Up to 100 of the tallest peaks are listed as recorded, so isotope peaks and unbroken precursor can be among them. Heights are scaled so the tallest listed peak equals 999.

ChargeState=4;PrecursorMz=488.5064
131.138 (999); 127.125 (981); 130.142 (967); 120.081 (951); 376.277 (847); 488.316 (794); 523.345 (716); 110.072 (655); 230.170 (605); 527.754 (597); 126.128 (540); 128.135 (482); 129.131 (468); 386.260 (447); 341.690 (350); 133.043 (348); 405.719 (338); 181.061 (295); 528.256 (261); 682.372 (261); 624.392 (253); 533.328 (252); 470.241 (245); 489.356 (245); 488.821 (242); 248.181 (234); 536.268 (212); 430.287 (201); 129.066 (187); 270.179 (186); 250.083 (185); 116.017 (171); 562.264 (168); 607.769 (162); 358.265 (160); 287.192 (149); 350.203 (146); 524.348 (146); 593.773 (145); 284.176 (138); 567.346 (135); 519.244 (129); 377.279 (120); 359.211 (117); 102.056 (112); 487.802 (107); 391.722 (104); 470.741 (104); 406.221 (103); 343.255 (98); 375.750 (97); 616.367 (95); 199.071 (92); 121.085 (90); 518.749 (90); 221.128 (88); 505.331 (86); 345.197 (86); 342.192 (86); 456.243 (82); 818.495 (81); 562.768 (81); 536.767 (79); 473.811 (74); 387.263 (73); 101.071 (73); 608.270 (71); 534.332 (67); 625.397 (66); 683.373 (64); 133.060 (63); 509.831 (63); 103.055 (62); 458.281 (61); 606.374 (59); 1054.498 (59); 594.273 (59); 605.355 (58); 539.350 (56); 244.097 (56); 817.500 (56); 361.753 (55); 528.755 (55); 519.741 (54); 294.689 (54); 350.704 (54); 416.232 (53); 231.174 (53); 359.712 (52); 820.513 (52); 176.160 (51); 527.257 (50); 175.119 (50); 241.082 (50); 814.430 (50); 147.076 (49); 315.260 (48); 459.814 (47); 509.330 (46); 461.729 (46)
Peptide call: (tmt)-ISHDQEDC(cam)LTFK(tmt)
Confidence: confident
Other candidates: nothing close
Calculated mass: 1949.9923 Da; Error: +2.2 ppm; Source protein: Complement C3 (C3, A0ABI8ASK7); Location: 1529-1540
Identified fragments: 101.071 (imm Q) | 102.056 (imm E) | 110.072 (imm H) | 120.081 (imm F) | 121.085 (imm F isotope) | 126.128 (reporter) | 127.125 (reporter) | 128.135 (reporter) | 129.131 (reporter) | 130.142 (reporter) | 131.138 (reporter) | 133.043 (imm C(cam)) | 230.170 (whole tag) | 231.174 (whole tag isotope) | 284.176 (b3++) | 315.260 (a1+) | 341.690 (b4++) | 342.192 (b4++ isotope) | 343.255 (b1+) | 358.265 (y1-H2O+) | 376.277 (y1+) | 377.279 (y1+ isotope) | 405.719 (b5++) | 406.221 (b5++ isotope) | 430.287 (b2+) | 461.729 (b6-NH3++) | 470.241 (b6++) | 470.741 (b6++ isotope) | 505.331 (y2-H2O+) | 518.749 (b7-H2O++) | 519.244 (b7-NH3++) | 519.741 (b7-NH3++ isotope) | 523.345 (y2+) | 524.348 (y2+ isotope) | 527.754 (b7++) | 528.256 (b7++ isotope) | 528.755 (b7++ 2nd isotope) | 539.350 (a3+) | 567.346 (b3+) | 607.769 (b8++) | 608.270 (b8++ isotope) | 624.392 (y3+) | 625.397 (y3+ isotope) | 682.372 (b4+) | 683.373 (b4+ isotope) | 1054.498 (b7+)

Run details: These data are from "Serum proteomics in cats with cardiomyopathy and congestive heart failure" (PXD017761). The analysed material came from Felis catus. Sample details: material: serum. enzyme=trypsin. The spectra were recorded on Q Exactive.